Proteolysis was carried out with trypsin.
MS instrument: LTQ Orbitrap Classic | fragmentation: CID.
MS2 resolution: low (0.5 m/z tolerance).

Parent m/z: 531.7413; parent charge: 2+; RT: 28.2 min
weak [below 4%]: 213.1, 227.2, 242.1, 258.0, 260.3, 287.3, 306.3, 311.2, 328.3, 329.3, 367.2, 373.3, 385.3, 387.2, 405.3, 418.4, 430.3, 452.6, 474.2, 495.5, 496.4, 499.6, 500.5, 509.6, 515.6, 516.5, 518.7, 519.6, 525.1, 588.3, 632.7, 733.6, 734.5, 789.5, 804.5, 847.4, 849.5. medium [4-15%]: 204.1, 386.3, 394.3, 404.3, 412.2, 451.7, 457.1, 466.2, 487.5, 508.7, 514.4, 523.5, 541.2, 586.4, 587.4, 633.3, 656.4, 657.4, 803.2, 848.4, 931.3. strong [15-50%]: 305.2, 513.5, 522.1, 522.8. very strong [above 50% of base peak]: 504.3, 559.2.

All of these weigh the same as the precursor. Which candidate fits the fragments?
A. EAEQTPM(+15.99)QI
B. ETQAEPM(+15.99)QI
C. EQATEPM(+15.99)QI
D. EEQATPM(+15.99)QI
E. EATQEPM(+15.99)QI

Answer: C, EQATEPM(+15.99)QI. Totals of matched b and y ions: 7 for A, 8 for B, 11 for C, 8 for D and 8 for E.

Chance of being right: 0.99
Interpreted peaks: 242.1 [y2-H2O], 260.3 [y2], 311.2 [b3-H2O], 412.2 [b4-H2O], 430.3 [b4], 504.3 [y4], 522.8 [p-H2O++], 541.2 [b5-H2O], 559.2 [b5], 633.3 [y5], 656.4 [b6], 803.2 [b7], 931.3 [b8]